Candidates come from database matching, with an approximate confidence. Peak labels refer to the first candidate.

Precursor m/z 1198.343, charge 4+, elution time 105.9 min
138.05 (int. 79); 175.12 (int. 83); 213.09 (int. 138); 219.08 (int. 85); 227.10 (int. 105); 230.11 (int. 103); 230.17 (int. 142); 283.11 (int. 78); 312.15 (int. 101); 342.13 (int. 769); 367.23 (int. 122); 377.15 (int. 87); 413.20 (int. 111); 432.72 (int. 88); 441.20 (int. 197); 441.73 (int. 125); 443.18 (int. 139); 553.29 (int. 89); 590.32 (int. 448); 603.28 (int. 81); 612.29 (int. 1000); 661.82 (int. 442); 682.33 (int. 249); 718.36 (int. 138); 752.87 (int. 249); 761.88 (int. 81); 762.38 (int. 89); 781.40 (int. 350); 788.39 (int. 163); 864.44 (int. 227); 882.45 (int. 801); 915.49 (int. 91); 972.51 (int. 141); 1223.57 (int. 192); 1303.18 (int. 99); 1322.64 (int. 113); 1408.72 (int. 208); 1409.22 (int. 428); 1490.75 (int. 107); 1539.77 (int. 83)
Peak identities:
y1	175.12
int(PD)	213.09
int(AM[+15.9949])	219.08
int(PE)	227.10
int(SAA)	230.11
intact tag	230.17
int(PDV)	312.15
int(PED)	342.13
b1	367.23
int(SAAM[+15.9949])	377.15
int(PLDS)	413.20
b6-H2O 2+	432.72
int(PEDV)	441.20
b6 2+	441.73
int(TPED)	443.18
b3	553.29
y5	590.32
b9-H2O 2+	603.28
b9 2+	612.29
b10 2+	661.82
b4	682.33
b11 2+	718.36
b12-H2O 2+	752.87
b12 2+	761.88
b12 2+ isotope	762.38
b5	781.40
b13-H2O 2+	788.39
b6-H2O	864.44
b6	882.45
y8	915.49
y9	972.51
b9	1223.57
b10	1322.64
y23 2+	1408.72
y23 2+ isotope	1409.22
y14	1539.77
Sequence: [+229.1629]-HGEEVTPEDVLSAAM[+15.9949]YPDVFAQFK[+229.1629]DFTATFGPLDSLNTR
Reliability: 85%
Alternatives: none
Mods: a TMT 6/10/11-plex tag on the N-terminus, oxidation on M15 and a TMT 6/10/11-plex tag on K24 | Formula: C210[13C]8H327N49[15N]2O68S | Share of listed intensity explained: 96% | Backbone bonds with an ion: 15 of 38

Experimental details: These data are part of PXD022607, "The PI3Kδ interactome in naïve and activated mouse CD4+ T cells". organism=Mus musculus. Digest: trypsin. Fragmentation was carried out by HCD, with Q Exactive Plus as the instrument.